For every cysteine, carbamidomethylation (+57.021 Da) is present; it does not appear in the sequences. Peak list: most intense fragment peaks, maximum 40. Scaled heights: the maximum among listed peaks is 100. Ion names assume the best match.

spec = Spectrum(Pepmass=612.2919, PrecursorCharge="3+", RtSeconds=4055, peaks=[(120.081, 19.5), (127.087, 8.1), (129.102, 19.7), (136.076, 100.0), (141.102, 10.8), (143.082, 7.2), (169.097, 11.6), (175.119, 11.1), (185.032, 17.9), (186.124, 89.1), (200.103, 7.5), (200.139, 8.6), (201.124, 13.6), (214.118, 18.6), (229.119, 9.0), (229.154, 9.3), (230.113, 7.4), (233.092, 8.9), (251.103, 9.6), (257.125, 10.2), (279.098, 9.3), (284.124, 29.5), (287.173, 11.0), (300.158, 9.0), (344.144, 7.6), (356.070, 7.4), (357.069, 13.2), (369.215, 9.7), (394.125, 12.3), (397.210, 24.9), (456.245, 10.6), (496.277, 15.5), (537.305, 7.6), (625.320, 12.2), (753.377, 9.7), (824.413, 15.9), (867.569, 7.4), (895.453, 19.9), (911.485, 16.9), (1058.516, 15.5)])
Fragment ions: {"120.08": "immonium F", "129.10": "y1-H2O+", "136.08": "immonium Y", "230.11": "internal AAS", "251.10": "a2+", "279.10": "b2+", "300.16": "internal DLA", "344.14": "internal DDL", "394.13": "b3+", "537.31": "y4+", "753.38": "y6+", "824.41": "y7+", "895.45": "y8+", "1058.52": "y9+"}
Best hit: YDDLAAQYAASEFKDK
Match probability: 90%
Also possible: none
Error: +6.4 ppm; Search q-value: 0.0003; Source protein: Protein disulfide-isomerase (PDI1, A0ABP0CY69)

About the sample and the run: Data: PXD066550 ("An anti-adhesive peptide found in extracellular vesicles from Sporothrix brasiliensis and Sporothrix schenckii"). Sample from Sporothrix sp. Peptides were generated by digestion with trypsin. The measurements used Orbitrap Exploris 480 as the mass spectrometer and HCD for fragmentation.